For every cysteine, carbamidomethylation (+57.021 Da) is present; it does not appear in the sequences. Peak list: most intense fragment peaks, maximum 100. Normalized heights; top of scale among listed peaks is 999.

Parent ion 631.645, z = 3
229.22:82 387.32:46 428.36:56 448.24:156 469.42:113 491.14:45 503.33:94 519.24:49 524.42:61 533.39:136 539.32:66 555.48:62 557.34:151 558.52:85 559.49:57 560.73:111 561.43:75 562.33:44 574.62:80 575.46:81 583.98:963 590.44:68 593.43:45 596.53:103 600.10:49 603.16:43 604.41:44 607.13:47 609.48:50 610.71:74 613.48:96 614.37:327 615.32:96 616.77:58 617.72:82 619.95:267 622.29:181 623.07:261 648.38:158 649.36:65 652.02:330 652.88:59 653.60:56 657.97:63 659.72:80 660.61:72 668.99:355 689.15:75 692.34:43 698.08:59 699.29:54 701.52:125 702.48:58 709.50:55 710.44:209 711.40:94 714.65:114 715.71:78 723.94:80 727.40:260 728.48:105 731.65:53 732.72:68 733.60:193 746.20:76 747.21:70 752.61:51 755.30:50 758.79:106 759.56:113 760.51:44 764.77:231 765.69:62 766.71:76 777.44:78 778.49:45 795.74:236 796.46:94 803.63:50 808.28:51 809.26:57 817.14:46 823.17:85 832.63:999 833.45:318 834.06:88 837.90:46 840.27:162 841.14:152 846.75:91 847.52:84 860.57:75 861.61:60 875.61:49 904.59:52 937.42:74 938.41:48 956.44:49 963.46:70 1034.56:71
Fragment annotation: 448.24 y3 | 561.43 y4 | 648.38 y5 | 777.44 y6 | 937.42 y7 | 469.42 y7++ | 533.39 y8++ | 583.98 y9++ | 668.99 y11++ | 733.60 y12++ | 428.36 b4 | 557.34 b5 | 614.37 b6 | 727.40 b7 | 956.44 b9 | 539.32 b5-H2O | 710.44 b7-NH3 | 615.32 b6 iso1 | 649.36 y5 iso1 | 711.40 b7-NH3 iso1 | 728.48 b7 iso1 | 778.49 y6 iso1 | 938.41 y7 iso1
Possible peptides: {"ISNLEGLTQCESLCLR": "99%"}
Elemental formula: C77H133N23O28S2; Monoisotopic mass: 1891.9132 Da; Intensity explained: 33%; Bonds covered: 10 of 15; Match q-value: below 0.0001; Residues whose order the peaks leave open: I1-L4, C14-R16

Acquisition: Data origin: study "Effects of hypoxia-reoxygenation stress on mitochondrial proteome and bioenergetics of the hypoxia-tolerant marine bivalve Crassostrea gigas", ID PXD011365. The sample originates from Magallana gigas. Sample conditions: material: gill mitochondria; extract: phosphoprotein-enriched mitochondrial proteins. The digestion used trypsin. Low-resolution MS/MS; allow 0.5 m/z on fragment masses.